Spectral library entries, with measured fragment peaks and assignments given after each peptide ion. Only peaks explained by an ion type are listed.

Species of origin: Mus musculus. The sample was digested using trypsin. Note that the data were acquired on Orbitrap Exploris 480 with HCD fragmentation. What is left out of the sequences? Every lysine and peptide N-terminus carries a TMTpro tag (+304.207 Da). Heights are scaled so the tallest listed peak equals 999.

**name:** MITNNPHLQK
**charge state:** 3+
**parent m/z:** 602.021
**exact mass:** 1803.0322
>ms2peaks
207.125=390 <int. PH-CO>
216.099=41 <int. TN>
223.156=40 <int. HL-CO>
229.094=61 <int. NN>
235.120=399 <int. PH>
251.152=60 <int. HL>
305.215=160 <intact tag>
330.142=48 <int. TNN>
348.205=77 <int. PHL>
408.262=58 <a1>
415.266=138 <y4++>
436.257=424 <b1>
451.322=453 <y1>
463.793=137 <y5++>
476.264=52 <int. PHLQ>
548.285=192 <b7-NH3++>
549.341=428 <b2>
556.798=177 <b7++>
561.370=36 <y2-H2O>
562.353=182 <y2-NH3>
579.381=617 <y2>
613.341=39 <b8++>
632.379=87 <b3-H2O>
650.389=309 <b3>
692.465=745 <y3>
736.438=54 <a4>
746.422=52 <b4-H2O>
764.432=515 <b4>
829.525=197 <y4>
850.481=147 <a5>
861.448=98 <b5-NH3>
878.476=999 <b5>
926.578=231 <y5>
1112.593=41 <b7>
Assignment confidence: almost certain, 99%

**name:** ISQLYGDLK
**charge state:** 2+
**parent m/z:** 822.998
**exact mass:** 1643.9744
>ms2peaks
136.076=144 <Y immonium>
305.215=812 <intact tag>
390.305=387 <a1>
418.300=846 <b1>
451.322=999 <y1>
505.333=148 <b2>
564.407=488 <y2>
605.394=79 <a3>
615.380=96 <b3-H2O>
633.392=416 <b3>
718.484=91 <a4>
736.456=364 <y4>
746.476=313 <b4>
899.522=236 <y5>
909.539=190 <b5>
1012.606=123 <y6>
1081.589=404 <b7>
1194.677=81 <b8>
1227.695=212 <y8>
Assignment confidence: almost certain, 99%

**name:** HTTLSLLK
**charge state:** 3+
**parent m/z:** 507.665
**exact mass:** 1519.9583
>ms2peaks
173.129=173 <int. LS-CO>
201.124=108 <int. LS>
215.140=62 <int. TL>
221.641=342 <b1++>
263.160=269 <b2-H2O++>
272.165=288 <b2++>
305.215=213 <intact tag>
313.684=734 <b3-H2O++>
322.690=258 <b3++>
370.226=123 <b4-H2O++>
379.232=61 <b4++>
413.743=615 <b5-H2O++>
414.280=121 <a1>
422.748=153 <b5++>
442.275=425 <b1>
451.322=999 <y1>
525.314=70 <b2-H2O>
543.324=113 <b2>
564.407=797 <y2>
626.361=122 <b3-H2O>
644.372=215 <b3>
677.492=195 <y3>
764.524=314 <y4>
826.479=123 <b5-H2O>
844.490=73 <b5>
877.609=61 <y5>
Assignment confidence: almost certain, 99%

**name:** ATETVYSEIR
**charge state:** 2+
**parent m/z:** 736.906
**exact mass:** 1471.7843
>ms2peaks
136.077=224 <Y immonium>
158.094=85 <y1-NH3>
175.120=785 <y1>
271.179=205 <y2-NH3>
288.206=999 <y2>
305.216=125 <intact tag>
348.260=88 <a1>
362.137=68 <int. YSE-H2O>
376.254=274 <b1>
380.148=62 <int. YSE>
417.249=62 <y3>
477.303=89 <b2>
504.282=82 <y4>
606.347=220 <b3>
667.347=105 <y5>
689.386=148 <b4-H2O>
707.396=415 <b4>
727.900=78 <precursor-H2O++>
766.415=90 <y6>
778.469=69 <a5>
788.454=110 <b5-H2O>
806.465=460 <b5>
867.464=394 <y7>
969.527=117 <b6>
996.509=85 <y8>
1038.547=91 <b7-H2O>
1056.564=68 <b7>
1097.556=243 <y9>
1167.595=83 <b8-H2O>
1185.605=137 <b8>
Assignment confidence: almost certain, 99%